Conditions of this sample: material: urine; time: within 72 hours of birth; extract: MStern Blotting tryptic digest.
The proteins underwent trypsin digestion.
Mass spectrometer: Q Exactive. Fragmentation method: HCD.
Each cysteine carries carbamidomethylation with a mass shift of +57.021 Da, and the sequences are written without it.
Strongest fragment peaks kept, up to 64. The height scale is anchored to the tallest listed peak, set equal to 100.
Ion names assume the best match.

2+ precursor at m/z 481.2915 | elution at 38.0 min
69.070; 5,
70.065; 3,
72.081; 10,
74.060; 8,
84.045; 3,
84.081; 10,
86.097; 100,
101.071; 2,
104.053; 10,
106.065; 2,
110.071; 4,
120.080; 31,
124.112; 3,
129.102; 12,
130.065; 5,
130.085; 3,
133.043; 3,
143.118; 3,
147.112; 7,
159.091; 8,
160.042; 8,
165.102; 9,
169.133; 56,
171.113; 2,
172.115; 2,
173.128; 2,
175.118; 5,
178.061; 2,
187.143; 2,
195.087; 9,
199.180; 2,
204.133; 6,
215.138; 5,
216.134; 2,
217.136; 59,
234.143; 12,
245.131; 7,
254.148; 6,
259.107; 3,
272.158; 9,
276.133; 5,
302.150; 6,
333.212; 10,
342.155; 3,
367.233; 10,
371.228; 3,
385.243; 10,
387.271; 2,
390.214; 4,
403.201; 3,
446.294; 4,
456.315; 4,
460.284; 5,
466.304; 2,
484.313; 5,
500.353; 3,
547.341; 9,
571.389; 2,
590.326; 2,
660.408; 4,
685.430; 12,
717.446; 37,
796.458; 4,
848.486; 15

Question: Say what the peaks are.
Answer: 72.081 V immonium, 74.060 T immonium, 84.081 K-NH3 immonium, 86.097 L/I immonium, 104.053 M immonium, 129.102 y1-H2O, 130.085 y1-NH3, 143.118 int(GI-CO), 147.112 y1, 171.113 int(GI), 215.138 y4-NH3++, 216.134 y2-H2O, 217.136 a2, 234.143 y2, 245.131 b2, 254.148 int(GIT-H2O), 272.158 int(GIT), 302.150 b3, 333.212 y3, 385.243 int(GITL), 403.201 int(MGIT), 446.294 y4, 547.341 y5, 717.446 y7, 848.486 y8

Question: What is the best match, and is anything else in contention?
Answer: IMGITLVSK, probability 0.99

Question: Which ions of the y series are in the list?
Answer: y1, y2, y3, y4, y5, y7 and y8.

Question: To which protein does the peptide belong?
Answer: Lymphatic vessel endothelial hyaluronic acid receptor 1 (LYVE1, Q9Y5Y7), residues 38 to 46.